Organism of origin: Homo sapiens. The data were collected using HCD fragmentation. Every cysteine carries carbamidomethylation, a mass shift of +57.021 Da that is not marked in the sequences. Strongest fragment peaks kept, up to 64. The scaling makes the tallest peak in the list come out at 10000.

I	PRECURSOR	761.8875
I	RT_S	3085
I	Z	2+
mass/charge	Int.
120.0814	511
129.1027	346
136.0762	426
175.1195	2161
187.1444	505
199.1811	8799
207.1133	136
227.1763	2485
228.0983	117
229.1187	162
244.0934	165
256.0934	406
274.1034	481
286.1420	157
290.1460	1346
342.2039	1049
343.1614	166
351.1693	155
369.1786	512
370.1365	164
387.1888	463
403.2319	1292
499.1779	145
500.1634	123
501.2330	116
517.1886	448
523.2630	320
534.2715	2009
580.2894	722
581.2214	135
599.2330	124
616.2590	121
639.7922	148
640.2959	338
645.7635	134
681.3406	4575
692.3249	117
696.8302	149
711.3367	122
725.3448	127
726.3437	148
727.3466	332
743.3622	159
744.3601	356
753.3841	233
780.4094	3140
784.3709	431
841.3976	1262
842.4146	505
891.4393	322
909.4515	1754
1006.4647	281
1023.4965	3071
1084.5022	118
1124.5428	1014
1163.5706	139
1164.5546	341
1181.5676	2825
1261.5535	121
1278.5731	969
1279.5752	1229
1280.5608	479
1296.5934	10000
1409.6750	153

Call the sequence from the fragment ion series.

The precursor appears at m/z 761.8875 with charge 2+; its neutral mass is 1521.760 Da.

From a start of water plus a proton (19.018), the y ions read from the C-terminal end:
y1 175.1195: +156.1017 = R
y2 290.1460: +115.0265 = D
y3 403.2319: +113.0859 = L/I
y4 534.2715: +131.0396 = M
y5 681.3406: +147.0691 = F
y6 780.4094: +99.0688 = V
y7 909.4515: +129.0421 = E
y8 1023.4965: +114.0450 = N
y9 1124.5428: +101.0463 = T
y10 1181.5676: +57.0248 = G
y11 1296.5934: +115.0258 = D
y12 1409.6750: +113.0816 = L/I
Taking the last y ion from MH+ leaves 113.09 = L/I

The b-ion series, read from the N-terminus, with a start of 1.007 (one proton):
b2 227.1763: +226.1690 = tentatively L/I + L/I
b3 342.2039: +115.0276 = D
b? 743.3622: +401.1583 = an unresolved gap

The peptide assignment is LIDGTNEVFMIDR, for which the calculated mass is 1521.750 Da. The steps do not tell L from I, so the letters chosen there are not shown by the ladders.

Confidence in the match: very high
Fragment matches: y1 = 175.1195, y2 = 290.1460, y3 = 403.2319, y4 = 534.2715, y5 = 681.3406, y6 = 780.4094, y7 = 909.4515, y8 = 1023.4965, y9 = 1124.5428, y10 = 1181.5676, y11 = 1296.5934, y12 = 1409.6750, b2 = 227.1763, b3 = 342.2039, b7 = 743.3622, y7-H2O = 891.4393, y8-NH3 = 1006.4647, y11-H2O = 1278.5731, y11-NH3 = 1279.5752, y11-H2O^2 = 639.7922, y12-NH3^2 = 696.8302, b7-H2O = 725.3448, a2 = 199.1811, int. ID = 229.1187, int. NE = 244.0934, int. DGT-H2O = 256.0934, int. DGT = 274.1034, int. IDG = 286.1420, int. NEV = 343.1614, int. IDGT = 387.1888, imm F = 120.0814